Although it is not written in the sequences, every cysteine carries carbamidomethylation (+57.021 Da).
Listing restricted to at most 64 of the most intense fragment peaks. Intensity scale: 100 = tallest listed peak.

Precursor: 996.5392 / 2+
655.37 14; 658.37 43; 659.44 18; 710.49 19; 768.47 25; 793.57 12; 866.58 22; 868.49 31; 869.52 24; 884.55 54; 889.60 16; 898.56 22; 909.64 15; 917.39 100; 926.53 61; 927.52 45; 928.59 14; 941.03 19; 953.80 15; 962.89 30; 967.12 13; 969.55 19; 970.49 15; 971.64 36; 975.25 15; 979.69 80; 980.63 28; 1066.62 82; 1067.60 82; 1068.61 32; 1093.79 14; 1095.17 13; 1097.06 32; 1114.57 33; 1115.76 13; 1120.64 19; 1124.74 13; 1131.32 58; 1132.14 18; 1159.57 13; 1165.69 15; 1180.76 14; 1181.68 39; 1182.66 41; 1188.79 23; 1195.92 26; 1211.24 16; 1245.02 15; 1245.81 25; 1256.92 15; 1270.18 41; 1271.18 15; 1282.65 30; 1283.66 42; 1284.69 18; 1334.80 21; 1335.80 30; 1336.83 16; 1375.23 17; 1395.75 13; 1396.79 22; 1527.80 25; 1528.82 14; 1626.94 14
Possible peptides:
1) VPAVVMLTDPTPLPDADLK	90%
Chemical formula: C90H150N20O28S | Calculated monoisotopic mass: 1991.0649 Da | Intensity explained: 27% | Protein match: VWFA domain-containing protein (CHLRE_09g401900v5, A0A2K3DCR6) | Protein positions: 516-534 | Observed mass: 1991.064 Da | Order not shown by the fragments: V1-M6, P12-L13, P14-K19
Identified fragments: y6 at 658.37 | y6 isotope at 659.44 | b7 at 710.49 | b8-H2O at 793.57 | y8 at 868.49 | y17++ or a9 at 898.56 | b9 at 926.53 | b9 isotope at 927.52 | y9 at 969.55 | y9 isotope at 970.49 | y10 at 1066.62 | b11 at 1124.74 | y11 at 1181.68 | y12 at 1282.65 | b13 at 1334.80 | y13 at 1395.75

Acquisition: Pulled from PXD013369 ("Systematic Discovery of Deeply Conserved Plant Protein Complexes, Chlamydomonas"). Sample from Chlamydomonas reinhardtii. The sample: run type: fraction series; material: whole cells; fraction: 50. For digestion, trypsin was used. Fragmentation = CID. Fragment tolerance: 0.5 m/z.